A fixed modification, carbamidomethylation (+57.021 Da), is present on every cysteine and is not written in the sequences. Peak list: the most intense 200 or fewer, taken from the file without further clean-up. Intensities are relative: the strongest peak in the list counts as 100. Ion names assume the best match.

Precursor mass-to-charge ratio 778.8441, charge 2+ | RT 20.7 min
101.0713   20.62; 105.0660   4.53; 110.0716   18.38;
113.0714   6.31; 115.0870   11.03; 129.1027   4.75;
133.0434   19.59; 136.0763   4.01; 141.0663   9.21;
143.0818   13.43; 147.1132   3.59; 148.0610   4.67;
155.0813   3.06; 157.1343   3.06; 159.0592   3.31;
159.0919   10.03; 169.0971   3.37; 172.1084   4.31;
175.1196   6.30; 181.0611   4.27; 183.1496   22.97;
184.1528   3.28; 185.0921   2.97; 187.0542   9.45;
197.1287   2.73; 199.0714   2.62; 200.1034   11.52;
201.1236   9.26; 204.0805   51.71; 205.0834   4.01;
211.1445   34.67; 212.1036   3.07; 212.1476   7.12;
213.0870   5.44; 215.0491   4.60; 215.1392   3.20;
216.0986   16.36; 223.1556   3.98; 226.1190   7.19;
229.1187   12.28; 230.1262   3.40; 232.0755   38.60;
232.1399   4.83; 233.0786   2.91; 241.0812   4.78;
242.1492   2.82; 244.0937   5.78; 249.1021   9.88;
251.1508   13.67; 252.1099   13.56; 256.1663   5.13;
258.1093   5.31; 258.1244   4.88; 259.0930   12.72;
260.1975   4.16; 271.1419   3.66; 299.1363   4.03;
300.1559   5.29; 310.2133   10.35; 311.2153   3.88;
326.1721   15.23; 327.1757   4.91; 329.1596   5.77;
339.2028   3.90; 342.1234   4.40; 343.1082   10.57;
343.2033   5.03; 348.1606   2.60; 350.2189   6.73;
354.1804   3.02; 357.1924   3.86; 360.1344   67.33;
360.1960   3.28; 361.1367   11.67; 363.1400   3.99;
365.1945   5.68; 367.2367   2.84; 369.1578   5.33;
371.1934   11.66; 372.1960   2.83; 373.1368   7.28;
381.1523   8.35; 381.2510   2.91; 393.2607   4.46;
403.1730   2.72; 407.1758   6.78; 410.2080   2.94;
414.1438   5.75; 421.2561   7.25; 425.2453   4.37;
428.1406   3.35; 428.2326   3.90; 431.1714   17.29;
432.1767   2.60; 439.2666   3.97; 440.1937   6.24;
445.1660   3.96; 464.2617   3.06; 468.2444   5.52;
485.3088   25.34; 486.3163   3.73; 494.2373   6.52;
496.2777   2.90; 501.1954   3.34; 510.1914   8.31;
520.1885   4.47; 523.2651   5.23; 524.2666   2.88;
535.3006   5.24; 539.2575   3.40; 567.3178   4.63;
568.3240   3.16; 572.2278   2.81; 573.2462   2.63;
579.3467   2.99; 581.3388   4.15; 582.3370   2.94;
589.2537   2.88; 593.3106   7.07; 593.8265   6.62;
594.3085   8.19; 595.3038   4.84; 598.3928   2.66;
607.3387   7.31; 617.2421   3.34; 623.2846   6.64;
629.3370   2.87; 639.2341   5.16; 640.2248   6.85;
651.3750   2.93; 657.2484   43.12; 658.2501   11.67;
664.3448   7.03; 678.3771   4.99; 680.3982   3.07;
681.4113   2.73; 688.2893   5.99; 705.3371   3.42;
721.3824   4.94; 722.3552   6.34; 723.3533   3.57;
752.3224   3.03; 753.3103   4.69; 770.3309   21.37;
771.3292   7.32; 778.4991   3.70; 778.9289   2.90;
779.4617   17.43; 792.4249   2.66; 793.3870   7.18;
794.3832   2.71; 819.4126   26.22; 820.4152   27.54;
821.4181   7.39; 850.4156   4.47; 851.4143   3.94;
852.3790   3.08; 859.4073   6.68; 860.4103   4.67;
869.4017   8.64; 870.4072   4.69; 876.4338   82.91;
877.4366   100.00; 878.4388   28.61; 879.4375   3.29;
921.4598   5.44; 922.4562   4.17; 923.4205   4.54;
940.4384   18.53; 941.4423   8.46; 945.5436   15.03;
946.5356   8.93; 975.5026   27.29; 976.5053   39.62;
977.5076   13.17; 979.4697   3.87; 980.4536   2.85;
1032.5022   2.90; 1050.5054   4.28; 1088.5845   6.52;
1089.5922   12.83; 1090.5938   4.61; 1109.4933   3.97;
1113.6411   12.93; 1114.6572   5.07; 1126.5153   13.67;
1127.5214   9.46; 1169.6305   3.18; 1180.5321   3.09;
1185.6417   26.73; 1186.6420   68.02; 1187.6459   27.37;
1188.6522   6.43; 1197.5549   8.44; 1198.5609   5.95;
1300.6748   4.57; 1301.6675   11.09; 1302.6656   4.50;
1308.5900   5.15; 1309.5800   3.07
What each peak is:
imm(Q): 101.0713
imm(H): 110.0716
a1+: 133.0434
y1+: 148.0610
imm(W): 159.0919
a2+: 204.0805
a2+ iso1: 205.0834
b2+: 232.0755
b2+ iso1: 233.0786
y2-H2O+: 259.0930
int(AQA): 271.1419
int(AWA): 329.1596
b3-H2O+: 342.1234
b3-NH3+: 343.1082
int(VLH): 350.2189
int(WAV): 357.1924
b3+: 360.1344
b3+ iso1: 361.1367
int(HNE-H2O): 363.1400
int(LHN): 365.1945
int(NEE): 373.1368
int(HNE): 381.1523
a4+: 403.1730
b4-NH3+: 414.1438
int(AVLH): 421.2561
int(AWAV): 428.2326
b4+: 431.1714
b4+ iso1: 432.1767
int(VLHN): 464.2617
int(LHNE): 494.2373
int(HNEE): 510.1914
y4+: 520.1885
y5-H2O+: 639.2341
y5-NH3+: 640.2248
y5+: 657.2484
y5+ iso1: 658.2501
b6+: 688.2893
y6-H2O+: 752.3224
y6-NH3+: 753.3103
y6+: 770.3309
y6+ iso1: 771.3292
y7-NH3+: 852.3790
y7+: 869.4017
y7+ iso1: 870.4072
y8-NH3+: 923.4205
y8+: 940.4384
y8+ iso1: 941.4423
y9-NH3+: 1109.4933
y9+: 1126.5153
y9+ iso1: 1127.5214
y10-NH3+: 1180.5321
y10+: 1197.5549
y10+ iso1: 1198.5609
y11-NH3+: 1308.5900
Possible identities:
1. CAQAWAVLHNEEE (confident)
Mods: only the fixed ones; Calculated mass: 1555.6725 Da; Bond coverage: 9 of 12; Source protein: Glycerol kinase (glpK, Q9KLJ9); Residues: 493-505; Taxon: Vibrio cholerae; Residues whose order the peaks leave open: C1-A2, N10-E12
Likely co-fragmented peptide: AAIDPLVGPQAYQGR [z=2] - b2+ 143.0818, y1+ 175.1196, y2+ 232.1399, b3+ 256.1663, b4+ 371.1934, b5+ 468.2444, y4+ 523.2651, b7+ 680.3982, y6+ 722.3552, y7+ 819.4126, y8+ 876.4338, y9+ 975.5026, y10+ 1088.5845, y11+ 1185.6417, y12+ 1300.6748

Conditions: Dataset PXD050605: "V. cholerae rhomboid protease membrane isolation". The material is from Vibrio cholerae O1 biovar El Tor str. N16961. Conditions of this sample: strain: N16961; material: membrane fraction; fraction: gel band 10. Proteins were subjected to digestion with trypsin. The instrument was Orbitrap Fusion Lumos.